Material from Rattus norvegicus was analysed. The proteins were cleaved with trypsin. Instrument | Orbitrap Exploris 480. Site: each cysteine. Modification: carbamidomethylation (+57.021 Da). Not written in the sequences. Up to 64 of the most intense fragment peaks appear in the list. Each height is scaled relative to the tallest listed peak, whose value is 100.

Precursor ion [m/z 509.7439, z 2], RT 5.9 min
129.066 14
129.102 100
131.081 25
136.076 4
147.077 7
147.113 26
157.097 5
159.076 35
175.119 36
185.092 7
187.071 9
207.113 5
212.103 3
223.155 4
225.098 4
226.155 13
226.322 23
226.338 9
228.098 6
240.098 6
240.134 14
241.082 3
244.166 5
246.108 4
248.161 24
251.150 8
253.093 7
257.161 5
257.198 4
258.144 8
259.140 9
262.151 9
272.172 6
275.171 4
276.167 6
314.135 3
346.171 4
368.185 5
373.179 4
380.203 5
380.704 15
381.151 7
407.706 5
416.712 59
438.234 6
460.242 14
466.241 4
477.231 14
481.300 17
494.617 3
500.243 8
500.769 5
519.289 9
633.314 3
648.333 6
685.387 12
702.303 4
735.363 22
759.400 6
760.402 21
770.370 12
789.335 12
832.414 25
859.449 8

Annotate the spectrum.
| m/z | ion |
|---|---|
| 159.076 | a(2) |
| 175.119 | y(1) |
| 187.071 | b(2) |
| 262.151 | y(2) |
| 314.135 | int EPS |
| 368.185 | y(6)++ |
| 373.179 | y(3)-H2O |
| 407.706 | y(7)-H2O++ |
| 416.712 | y(7)++ |
| 519.289 | y(4) |
| 648.333 | y(5) |
| 735.363 | y(6) |
| 832.414 | y(7) |

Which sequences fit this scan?
GEPSEKESR 99%

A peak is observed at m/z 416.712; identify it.
It is y(7)++ at m/z 416.712: the last 7 residues (PSEKESR), charge 2+.

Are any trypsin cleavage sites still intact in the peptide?
Missed sites: 1, after K6.

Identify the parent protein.
ES1 protein homolog, mitochondrial (P56571), residues 93 to 101 (other genes whose proteins hold it: 1).